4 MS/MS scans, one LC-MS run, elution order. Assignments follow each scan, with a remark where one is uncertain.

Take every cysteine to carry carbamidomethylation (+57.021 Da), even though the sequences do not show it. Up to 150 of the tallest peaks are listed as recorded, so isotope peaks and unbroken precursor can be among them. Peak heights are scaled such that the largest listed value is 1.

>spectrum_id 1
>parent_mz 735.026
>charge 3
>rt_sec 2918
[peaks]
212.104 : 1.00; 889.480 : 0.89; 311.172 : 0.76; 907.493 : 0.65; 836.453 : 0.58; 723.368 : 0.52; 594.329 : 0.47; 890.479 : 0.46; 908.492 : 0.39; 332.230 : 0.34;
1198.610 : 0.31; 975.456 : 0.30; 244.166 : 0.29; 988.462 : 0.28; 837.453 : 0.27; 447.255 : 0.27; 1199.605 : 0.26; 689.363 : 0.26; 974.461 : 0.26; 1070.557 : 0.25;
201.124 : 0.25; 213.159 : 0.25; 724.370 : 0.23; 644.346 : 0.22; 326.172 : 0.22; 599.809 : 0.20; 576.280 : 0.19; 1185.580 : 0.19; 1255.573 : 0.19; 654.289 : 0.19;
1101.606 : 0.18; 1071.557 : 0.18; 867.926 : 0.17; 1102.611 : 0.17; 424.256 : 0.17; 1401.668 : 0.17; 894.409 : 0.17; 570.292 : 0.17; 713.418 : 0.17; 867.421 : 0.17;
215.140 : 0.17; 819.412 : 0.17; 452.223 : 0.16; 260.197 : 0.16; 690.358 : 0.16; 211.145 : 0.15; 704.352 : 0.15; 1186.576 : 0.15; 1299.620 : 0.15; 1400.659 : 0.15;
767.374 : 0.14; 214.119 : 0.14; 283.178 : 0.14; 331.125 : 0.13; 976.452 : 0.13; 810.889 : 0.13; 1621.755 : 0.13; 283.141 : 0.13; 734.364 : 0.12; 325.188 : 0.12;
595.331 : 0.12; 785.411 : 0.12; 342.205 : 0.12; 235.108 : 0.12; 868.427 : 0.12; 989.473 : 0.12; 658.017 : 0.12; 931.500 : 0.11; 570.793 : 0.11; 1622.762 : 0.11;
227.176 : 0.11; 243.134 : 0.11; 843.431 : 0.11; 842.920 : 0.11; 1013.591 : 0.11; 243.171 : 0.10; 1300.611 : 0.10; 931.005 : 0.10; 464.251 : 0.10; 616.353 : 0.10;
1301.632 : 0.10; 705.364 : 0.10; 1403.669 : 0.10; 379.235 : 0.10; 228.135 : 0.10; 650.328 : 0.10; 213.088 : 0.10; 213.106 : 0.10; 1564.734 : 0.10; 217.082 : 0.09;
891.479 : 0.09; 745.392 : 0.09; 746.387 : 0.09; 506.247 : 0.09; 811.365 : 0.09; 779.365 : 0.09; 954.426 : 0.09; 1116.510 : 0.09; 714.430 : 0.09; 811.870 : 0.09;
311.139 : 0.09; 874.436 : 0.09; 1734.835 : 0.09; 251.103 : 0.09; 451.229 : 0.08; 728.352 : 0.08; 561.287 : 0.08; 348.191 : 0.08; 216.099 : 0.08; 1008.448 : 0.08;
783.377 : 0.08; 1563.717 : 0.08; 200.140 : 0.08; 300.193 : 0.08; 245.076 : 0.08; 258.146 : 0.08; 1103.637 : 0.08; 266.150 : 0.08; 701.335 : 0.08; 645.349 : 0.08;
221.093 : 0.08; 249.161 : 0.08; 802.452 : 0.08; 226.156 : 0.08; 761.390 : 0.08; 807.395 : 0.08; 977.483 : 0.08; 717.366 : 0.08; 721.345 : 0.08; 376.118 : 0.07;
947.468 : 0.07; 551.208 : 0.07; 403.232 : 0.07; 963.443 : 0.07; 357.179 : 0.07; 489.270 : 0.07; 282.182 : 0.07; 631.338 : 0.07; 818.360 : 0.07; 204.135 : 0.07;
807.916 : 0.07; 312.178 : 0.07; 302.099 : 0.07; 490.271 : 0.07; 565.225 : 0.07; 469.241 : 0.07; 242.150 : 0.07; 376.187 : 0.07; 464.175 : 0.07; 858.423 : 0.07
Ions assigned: 889.480 = y8-H2O, 311.172 = int. PNV, 907.493 = y8, 836.453 = y7, 723.368 = y6, 594.329 = y5, 890.479 = y8-H2O isotope, 908.492 = y8 isotope, 332.230 = y3, 837.453 = y7 isotope, 447.255 = y4, 974.461 = y17 2+, 1070.557 = y9, 724.370 = y6 isotope, 644.346 = int. PNVIGY, 1185.580 = y10, 1071.557 = y9 isotope, 424.256 = int. PNVI, 1401.668 = y12, 819.412 = y7-NH3, 452.223 = b5-NH3, 1186.576 = y10 isotope, 1621.755 = y14, 283.141 = int. APN, 595.331 = y5 isotope, 1622.762 = y14 isotope, 705.364 = y6-H2O, 228.135 = a3, 1564.734 = y13, 891.479 = y8-H2O 2nd isotope, 811.365 = y14 2+, 1116.510 = b11-NH3, 811.870 = y14 2+ isotope, 1734.835 = y15, 451.229 = b5-H2O, 348.191 = int. YAL, 701.335 = y12 2+, 645.349 = int. PNVIGY isotope, 312.178 = int. PNV isotope, 469.241 = b5
Shortlist:
1. SAPNVIGYTN(+0.98)DYALEFDGKK (prob. 50%)
2. SAPN(+0.98)VIGYTNDYALEFDGKK (prob. 20%)
Too few site-determining ions to place the modification firmly.

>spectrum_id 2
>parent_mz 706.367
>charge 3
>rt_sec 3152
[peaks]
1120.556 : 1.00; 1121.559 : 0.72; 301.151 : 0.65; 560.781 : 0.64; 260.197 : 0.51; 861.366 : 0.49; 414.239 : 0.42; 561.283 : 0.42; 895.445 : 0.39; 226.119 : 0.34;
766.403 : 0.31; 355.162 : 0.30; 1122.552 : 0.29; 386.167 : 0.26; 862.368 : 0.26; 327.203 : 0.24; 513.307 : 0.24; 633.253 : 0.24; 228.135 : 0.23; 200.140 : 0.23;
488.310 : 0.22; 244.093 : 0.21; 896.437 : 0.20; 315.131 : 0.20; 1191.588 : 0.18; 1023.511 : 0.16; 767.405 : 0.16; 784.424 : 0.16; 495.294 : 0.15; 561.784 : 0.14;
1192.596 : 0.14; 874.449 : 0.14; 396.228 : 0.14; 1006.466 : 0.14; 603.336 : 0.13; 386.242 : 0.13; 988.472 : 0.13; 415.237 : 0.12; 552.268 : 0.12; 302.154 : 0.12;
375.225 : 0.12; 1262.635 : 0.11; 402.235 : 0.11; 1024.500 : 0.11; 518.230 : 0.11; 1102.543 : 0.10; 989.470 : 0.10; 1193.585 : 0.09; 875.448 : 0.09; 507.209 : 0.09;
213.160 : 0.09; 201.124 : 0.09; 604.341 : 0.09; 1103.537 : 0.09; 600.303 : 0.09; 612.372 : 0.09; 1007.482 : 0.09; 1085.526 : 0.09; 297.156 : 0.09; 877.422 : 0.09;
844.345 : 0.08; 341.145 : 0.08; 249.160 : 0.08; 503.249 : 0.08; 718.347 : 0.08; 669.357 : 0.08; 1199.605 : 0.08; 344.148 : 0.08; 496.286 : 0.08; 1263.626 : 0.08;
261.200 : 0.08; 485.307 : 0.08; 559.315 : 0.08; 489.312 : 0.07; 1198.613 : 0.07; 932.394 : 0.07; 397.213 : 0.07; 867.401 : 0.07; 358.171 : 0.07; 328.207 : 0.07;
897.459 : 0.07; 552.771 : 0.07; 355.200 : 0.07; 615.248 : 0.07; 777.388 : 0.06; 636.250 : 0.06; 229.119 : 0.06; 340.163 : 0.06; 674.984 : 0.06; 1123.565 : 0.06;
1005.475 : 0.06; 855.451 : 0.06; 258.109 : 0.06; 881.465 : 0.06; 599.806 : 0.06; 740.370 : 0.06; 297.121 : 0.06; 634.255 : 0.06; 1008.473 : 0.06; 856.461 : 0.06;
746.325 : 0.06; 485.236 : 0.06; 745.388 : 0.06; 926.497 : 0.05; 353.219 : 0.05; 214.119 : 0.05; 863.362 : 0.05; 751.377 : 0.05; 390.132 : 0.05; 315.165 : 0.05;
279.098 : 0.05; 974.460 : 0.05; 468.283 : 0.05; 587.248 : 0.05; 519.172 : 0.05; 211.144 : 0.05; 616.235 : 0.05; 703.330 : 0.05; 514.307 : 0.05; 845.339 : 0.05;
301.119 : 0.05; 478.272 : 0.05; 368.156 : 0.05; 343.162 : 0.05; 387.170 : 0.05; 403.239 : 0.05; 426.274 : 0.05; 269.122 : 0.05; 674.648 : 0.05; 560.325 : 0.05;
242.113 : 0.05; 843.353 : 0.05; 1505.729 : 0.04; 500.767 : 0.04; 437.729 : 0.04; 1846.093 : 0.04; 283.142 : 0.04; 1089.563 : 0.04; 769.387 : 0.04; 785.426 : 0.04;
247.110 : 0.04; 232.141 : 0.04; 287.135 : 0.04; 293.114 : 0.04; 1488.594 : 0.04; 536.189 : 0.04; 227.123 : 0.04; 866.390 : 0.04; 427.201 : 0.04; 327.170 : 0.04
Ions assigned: 1120.556 = y9, 1121.559 = y9 isotope, 301.151 = b3, 560.781 = y9 2+, 260.197 = y2, 414.239 = b4, 561.283 = y9 2+ isotope, 895.445 = y7, 226.119 = int. PQ, 766.403 = y6, 355.162 = int. PQE, 1122.552 = y9 2nd isotope, 327.203 = int. VNL, 513.307 = b5, 633.253 = int. PQEYD, 228.135 = int. NL, 200.140 = int. NL-CO, 488.310 = y4, 244.093 = int. N(+0.98)GA, 315.131 = int. N(+0.98)GAA, 1191.588 = y10, 1023.511 = y8, 767.405 = y6 isotope, 784.424 = b8, 495.294 = b5-H2O, 561.784 = y9 2+ 2nd isotope, 1192.596 = y10 isotope, 396.228 = b4-H2O, 1006.466 = y8-NH3, 603.336 = y5, 386.242 = a4, 552.268 = y9-NH3 2+, 302.154 = b3 isotope, 375.225 = y3, 1262.635 = y11, 518.230 = int. PQEY, 1102.543 = y9-H2O, 507.209 = int. YDLD, 213.160 = int. LV, 201.124 = int. DL-CO, 604.341 = y5 isotope, 1103.537 = y9-H2O isotope, 612.372 = b6, 297.156 = int. APQ, 877.422 = y7-H2O, 503.249 = y8-H2O 2+, 344.148 = int. DLD, 496.286 = b5-NH3, 261.200 = y2 isotope, 485.307 = a5, 489.312 = y4 isotope, 397.213 = b4-NH3, 328.207 = int. VNL isotope, 552.771 = y9-NH3 2+ isotope, 229.119 = int. DL, 1123.565 = y9 3rd isotope, 855.451 = b9, 258.109 = int. QE, 634.255 = int. PQEYD isotope, 856.461 = b9 isotope, 926.497 = b10, 214.119 = int. VN, 279.098 = int. YD, 514.307 = b5 isotope, 343.162 = int. VN(+0.98)GA, 426.274 = int. VNLV, 1505.729 = y14, 283.142 = b3-H2O, 785.426 = b8 isotope, 293.114 = int. EY, 227.123 = int. PQ isotope
Shortlist:
1. SVNLVVN(+0.98)GAAAPQEYDLDIK (prob. 98%)
Order not fixed by the main ion series: S1-N3, N7-G8, I19-K20

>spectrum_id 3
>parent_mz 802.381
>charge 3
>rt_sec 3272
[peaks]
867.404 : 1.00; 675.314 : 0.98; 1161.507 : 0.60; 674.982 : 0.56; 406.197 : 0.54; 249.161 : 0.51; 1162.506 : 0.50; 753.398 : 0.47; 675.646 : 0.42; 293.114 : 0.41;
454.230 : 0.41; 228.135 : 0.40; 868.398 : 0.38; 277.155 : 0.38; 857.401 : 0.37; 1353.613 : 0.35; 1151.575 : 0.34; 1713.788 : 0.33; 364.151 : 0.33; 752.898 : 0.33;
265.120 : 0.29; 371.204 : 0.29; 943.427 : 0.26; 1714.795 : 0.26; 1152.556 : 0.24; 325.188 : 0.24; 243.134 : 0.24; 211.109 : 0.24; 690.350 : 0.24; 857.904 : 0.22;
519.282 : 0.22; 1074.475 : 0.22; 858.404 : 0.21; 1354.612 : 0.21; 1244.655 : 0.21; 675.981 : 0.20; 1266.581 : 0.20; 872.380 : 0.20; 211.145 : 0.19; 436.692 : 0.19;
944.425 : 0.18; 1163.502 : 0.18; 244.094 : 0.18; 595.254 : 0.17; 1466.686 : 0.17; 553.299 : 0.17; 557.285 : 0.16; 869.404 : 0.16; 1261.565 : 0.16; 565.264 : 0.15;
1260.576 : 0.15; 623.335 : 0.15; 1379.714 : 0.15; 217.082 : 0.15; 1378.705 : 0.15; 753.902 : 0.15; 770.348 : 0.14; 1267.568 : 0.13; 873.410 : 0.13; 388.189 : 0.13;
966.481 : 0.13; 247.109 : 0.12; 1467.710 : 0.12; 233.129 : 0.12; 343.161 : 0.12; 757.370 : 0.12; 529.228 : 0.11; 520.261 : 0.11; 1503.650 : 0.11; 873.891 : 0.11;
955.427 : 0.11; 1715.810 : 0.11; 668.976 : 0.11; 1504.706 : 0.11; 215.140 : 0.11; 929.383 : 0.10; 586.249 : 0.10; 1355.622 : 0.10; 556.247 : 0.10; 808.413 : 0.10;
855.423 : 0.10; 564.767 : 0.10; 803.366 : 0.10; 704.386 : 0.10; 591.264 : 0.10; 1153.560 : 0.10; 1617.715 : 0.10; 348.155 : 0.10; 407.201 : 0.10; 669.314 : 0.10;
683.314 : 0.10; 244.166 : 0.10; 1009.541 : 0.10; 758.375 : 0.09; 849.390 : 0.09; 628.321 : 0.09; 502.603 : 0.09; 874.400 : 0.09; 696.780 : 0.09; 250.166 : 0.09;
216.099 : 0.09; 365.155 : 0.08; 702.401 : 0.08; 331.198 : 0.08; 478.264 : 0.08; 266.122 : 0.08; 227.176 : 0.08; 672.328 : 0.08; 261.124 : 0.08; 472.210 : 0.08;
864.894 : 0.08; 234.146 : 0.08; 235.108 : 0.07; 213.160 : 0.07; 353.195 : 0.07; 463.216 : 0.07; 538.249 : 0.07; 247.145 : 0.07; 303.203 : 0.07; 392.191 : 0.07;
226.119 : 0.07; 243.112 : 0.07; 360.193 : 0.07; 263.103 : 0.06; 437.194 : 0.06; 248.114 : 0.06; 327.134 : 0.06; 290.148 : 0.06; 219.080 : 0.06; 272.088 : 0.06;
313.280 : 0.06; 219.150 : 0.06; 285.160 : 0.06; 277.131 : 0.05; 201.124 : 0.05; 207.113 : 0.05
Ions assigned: 1161.507 = y10, 1162.506 = y10 isotope, 454.230 = int. PLNE, 228.135 = b2, 857.401 = y15 2+, 1713.788 = y15, 364.151 = int. TDF, 371.204 = y3, 943.427 = y8, 1714.795 = y15 isotope, 1152.556 = y20 2+, 325.188 = int. PLN, 211.109 = b2-NH3, 690.350 = b6, 857.904 = y15 2+ isotope, 1074.475 = y9, 858.404 = y15 2+ 2nd isotope, 872.380 = y7, 436.692 = y7 2+, 944.425 = y8 isotope, 1163.502 = y10 2nd isotope, 553.299 = int. PLNEV, 557.285 = y4, 1260.576 = y11, 343.161 = int. NEV, 757.370 = y6, 529.228 = y9-NH3 2+, 1503.650 = y13, 1715.810 = y15 2nd isotope, 758.375 = y6 isotope, 628.321 = y5, 365.155 = int. TDF isotope, 672.328 = b6-H2O, 472.210 = y8 2+, 234.146 = y2, 353.195 = y3-H2O, 463.216 = y8-H2O 2+, 437.194 = y7 2+ isotope
Shortlist:
1. VQTDFVPLNEVSMADEAWHSK via the M+2 peak (prob. 90%)
Order not fixed by the main ion series: T3-V6, P7-L8, N9-E10, S20-K21

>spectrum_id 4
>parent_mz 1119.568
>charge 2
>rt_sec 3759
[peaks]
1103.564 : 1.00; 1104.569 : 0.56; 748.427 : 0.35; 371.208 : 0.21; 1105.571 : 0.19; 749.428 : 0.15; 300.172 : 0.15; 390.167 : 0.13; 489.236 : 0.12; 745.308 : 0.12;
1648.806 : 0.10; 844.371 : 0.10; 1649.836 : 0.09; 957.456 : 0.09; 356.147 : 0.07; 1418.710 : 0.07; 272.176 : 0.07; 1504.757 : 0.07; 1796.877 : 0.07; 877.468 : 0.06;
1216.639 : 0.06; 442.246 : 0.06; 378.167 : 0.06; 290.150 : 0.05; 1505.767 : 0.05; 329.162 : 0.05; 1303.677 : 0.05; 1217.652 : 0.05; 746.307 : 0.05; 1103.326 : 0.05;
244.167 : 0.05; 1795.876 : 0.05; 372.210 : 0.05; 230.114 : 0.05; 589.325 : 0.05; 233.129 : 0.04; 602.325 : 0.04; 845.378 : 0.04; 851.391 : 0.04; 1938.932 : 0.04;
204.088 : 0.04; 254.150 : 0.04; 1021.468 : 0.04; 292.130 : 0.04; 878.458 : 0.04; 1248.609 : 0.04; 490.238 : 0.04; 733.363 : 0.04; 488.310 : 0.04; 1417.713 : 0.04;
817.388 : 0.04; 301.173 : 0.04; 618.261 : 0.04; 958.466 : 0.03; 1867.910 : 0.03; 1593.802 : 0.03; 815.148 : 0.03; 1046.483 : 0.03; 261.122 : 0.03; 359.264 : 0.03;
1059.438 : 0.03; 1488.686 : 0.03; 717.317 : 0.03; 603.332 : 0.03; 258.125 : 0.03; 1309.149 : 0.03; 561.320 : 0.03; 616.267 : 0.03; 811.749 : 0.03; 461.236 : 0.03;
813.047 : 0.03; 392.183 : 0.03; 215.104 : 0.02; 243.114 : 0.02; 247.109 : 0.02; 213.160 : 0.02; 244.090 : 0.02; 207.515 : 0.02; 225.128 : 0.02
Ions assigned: 1103.564 = y9, 1104.569 = y9 isotope, 748.427 = y6, 371.208 = b3, 1105.571 = y9 2nd isotope, 749.428 = y6 isotope, 300.172 = b2, 390.167 = int. EPY, 489.236 = int. PYEV, 745.308 = int. PEEPYE, 1648.806 = y15, 356.147 = int. PEE, 1418.710 = y12 isotope, 272.176 = a2, 1504.757 = y13, 1796.877 = y16 isotope, 877.468 = y7, 1216.639 = y10, 442.246 = b4, 290.150 = int. AAF, 1505.767 = y13 isotope, 329.162 = int. WAA, 1303.677 = y11, 1217.652 = y10 isotope, 746.307 = int. PEEPYE isotope, 1795.876 = y16, 372.210 = b3 isotope, 233.129 = int. PY-CO, 1021.468 = b10, 292.130 = int. FGS, 490.238 = int. PYEV isotope, 733.363 = b7, 488.310 = y4, 1417.713 = y12, 301.173 = b2 isotope, 261.122 = int. PY, 359.264 = y3, 258.125 = int. WA, 392.183 = int. YEV, 213.160 = int. VL
Shortlist:
1. LWAAFGSSNSIPEEPYEVLK via the M+1 peak (prob. 99%)
Order not fixed by the main ion series: L1-W2, G6-S7, P12-E13, P15-Y16, V18-K20

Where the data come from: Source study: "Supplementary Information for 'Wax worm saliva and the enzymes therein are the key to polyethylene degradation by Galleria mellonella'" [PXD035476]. Derived from Galleria mellonella. Sample details: material: saliva; time: larva; medium: beeswax. Peptides were produced with trypsin as the protease. Spectra from Q Exactive HF.